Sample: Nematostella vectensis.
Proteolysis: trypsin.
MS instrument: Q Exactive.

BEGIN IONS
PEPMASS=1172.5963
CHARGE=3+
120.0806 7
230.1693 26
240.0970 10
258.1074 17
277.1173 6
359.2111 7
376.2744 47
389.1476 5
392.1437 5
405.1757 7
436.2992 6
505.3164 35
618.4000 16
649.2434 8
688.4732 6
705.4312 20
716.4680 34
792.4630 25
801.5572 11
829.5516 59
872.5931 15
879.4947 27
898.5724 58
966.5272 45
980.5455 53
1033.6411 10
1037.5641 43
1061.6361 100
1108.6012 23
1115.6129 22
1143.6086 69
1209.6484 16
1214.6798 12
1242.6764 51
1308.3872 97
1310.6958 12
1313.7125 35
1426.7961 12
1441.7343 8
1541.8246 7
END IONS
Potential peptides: {"[TMT6plex]-EK[TMT6plex]LC[Trioxidation]YVALDFEQEMTTAASSSSLEK[TMT6plex]": "90%"}
Molecular formula: C143[13C]12H250N31[15N]3O53S2 | Explained intensity: 73% | Cleavages seen: 21 of 24 | Protein match: Uncharacterized protein (NEMVEDRAFT_v1g188243, A7SCN8) | Species: Nematostella vectensis | Observed mass: 3514.767 Da | Residues whose order the peaks leave open: F10-E13
Peak assignments: 376.2744: y1, 505.3164: y2, 618.4000: y3, 705.4312: y4, 792.4630: y5, 879.4947: y6, 966.5272: y7, 1037.5641: y8, 1108.6012: y9, 1209.6484: y10, 1310.6958: y11, 1441.7343: y12, 359.2111: b1, 716.4680: b2, 829.5516: b3, 980.5455: b4, 1143.6086: b5, 1242.6764: b6, 1313.7125: b7, 1426.7961: b8, 1541.8246: b9, 688.4732: a2, 801.5572: a3, 1115.6129: a5, 1214.6798: a6, 240.0970: internal EQ-H2O, 258.1074: internal EQ, 277.1173: internal FE, 389.1476: internal QEM, 392.1437: internal DFE, 405.1757: internal FEQ, 120.0806: imm. F, 230.1693: tag ion